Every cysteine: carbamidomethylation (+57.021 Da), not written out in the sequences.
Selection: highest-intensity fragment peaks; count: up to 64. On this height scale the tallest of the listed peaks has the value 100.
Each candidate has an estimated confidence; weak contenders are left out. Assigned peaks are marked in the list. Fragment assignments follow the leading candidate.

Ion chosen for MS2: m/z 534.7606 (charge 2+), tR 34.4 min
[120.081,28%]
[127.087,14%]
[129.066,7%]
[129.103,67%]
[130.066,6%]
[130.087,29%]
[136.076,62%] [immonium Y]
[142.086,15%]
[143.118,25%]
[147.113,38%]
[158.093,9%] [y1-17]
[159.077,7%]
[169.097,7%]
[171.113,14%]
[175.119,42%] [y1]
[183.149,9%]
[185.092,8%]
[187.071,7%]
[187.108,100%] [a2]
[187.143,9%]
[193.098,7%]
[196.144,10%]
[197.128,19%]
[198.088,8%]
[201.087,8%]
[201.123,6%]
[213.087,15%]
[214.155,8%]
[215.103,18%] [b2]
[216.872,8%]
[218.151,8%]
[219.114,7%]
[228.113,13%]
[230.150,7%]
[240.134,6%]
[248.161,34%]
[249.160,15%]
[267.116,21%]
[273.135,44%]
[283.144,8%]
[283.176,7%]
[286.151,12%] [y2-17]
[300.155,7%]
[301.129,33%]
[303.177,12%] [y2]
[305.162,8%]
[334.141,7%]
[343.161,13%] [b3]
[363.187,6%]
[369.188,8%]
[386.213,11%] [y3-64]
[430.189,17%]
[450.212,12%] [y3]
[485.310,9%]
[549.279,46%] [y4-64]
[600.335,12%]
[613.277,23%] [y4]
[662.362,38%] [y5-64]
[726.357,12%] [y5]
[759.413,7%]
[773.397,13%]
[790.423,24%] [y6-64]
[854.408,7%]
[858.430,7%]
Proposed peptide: DVQIYM[Oxidation]QR 99%
Formula: C45H73N13O15S | Error: -0.3 ppm | Share of listed intensity explained: 39% | Protein: Stringent starvation protein A (sspA, B4EXM1) | Location: 182-189 | Observed mass: 1067.507 Da

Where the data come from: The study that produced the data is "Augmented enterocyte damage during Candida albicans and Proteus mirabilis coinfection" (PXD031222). The study covers Candida albicans and Proteus mirabilis HI4320. Sample details: strain: HI4320; medium: KBM cell culture medium; treatment: none (unconditioned medium); time: 5 h. Digestion of the proteins employed trypsin. The mass spectrometer used for acquisition was Q Exactive HF.